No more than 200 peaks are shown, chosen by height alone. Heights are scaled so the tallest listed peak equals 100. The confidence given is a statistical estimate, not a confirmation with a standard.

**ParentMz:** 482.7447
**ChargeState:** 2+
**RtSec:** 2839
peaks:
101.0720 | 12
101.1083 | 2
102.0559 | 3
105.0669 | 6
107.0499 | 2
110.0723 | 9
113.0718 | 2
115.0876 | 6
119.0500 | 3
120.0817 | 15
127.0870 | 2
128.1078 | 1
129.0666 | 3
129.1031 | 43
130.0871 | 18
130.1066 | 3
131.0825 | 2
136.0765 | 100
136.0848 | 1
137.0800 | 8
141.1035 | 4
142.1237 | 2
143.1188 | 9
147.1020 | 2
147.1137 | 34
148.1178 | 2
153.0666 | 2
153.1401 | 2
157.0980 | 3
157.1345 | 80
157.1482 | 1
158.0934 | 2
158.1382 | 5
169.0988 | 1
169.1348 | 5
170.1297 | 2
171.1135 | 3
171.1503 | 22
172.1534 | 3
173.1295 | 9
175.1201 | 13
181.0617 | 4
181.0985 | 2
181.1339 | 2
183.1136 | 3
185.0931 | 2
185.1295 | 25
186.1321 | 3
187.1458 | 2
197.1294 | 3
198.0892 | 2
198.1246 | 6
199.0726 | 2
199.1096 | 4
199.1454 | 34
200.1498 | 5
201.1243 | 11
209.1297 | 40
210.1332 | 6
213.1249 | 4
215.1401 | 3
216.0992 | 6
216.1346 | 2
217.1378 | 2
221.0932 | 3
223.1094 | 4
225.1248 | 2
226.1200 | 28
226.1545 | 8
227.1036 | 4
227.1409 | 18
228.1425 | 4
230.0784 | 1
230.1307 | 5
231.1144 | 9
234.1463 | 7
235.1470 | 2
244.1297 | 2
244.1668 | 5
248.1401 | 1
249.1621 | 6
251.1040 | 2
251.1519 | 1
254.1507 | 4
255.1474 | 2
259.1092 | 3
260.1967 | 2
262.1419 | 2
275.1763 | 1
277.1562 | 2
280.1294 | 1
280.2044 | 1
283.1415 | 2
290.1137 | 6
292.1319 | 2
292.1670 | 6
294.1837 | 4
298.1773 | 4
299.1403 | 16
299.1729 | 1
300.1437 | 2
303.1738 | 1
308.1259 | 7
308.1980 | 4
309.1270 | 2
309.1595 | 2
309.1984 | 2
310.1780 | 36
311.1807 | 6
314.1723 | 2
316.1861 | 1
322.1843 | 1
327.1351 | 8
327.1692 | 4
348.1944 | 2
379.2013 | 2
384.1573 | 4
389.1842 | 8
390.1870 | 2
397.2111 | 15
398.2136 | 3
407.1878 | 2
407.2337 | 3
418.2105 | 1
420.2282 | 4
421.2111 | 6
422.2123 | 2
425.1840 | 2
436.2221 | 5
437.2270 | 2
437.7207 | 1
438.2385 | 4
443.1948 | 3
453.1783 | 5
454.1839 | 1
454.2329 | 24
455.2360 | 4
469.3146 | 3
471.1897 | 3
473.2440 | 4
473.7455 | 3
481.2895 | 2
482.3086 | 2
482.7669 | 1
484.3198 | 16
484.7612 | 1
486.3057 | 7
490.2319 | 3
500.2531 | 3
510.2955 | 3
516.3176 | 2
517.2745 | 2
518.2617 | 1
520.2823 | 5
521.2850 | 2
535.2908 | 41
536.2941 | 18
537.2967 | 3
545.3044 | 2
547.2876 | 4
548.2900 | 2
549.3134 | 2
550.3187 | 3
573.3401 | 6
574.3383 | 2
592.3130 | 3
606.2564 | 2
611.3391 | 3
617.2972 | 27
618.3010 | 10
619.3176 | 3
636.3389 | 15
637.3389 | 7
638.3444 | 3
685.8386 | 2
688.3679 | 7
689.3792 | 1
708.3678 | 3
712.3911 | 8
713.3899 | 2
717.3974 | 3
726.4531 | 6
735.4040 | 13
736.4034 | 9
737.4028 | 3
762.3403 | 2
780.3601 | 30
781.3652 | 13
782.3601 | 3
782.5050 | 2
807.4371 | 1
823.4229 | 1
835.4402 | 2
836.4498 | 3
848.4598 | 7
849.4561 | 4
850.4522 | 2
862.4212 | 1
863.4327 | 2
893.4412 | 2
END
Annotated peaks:
- 101.1083: immonium K
- 129.1031: y1-H2O+
- 130.0871: y1-NH3+
- 130.1066: y1-H2O+ iso1
- 136.0765: immonium Y
- 137.0800: immonium Y iso1
- 147.1137: y1+
- 148.1178: y1+ iso1
- 157.1345: a2+
- 158.1382: a2+ iso1
- 185.1295: b2+
- 186.1321: b2+ iso1
- 290.1137: int. YGS-H2O
- 292.1670: y2-H2O+
- 308.1259: int. YGS
- 309.1270: int. YGS iso1
- 310.1780: y2+
- 311.1807: y2+ iso1
- 348.1944: b3+
- 379.2013: y3-H2O+
- 384.1573: int. YYG
- 397.2111: y3+
- 398.2136: y3+ iso1
- 436.2221: y4-H2O+
- 437.2270: y4-H2O+ iso1
- 454.2329: y4+
- 455.2360: y4+ iso1
- 471.1897: int. YYGS
- 617.2972: y5+
- 618.3010: y5+ iso1
- 780.3601: y6+
- 781.3652: y6+ iso1
- 893.4412: y7+
Plausible peptides:
#1 ALYYGSYK [secure, 99%]
Theoretical neutral mass: 963.4702 Da
Intensity explained: 40%
Bond coverage: 7 of 7
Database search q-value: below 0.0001
Taxon: Candida albicans
Order not fixed by the main ion series: none

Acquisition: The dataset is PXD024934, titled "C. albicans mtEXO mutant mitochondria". The sample derives from Candida albicans. Cleaved with trypsin. Instrument: LTQ Orbitrap Elite (fragmentation by HCD).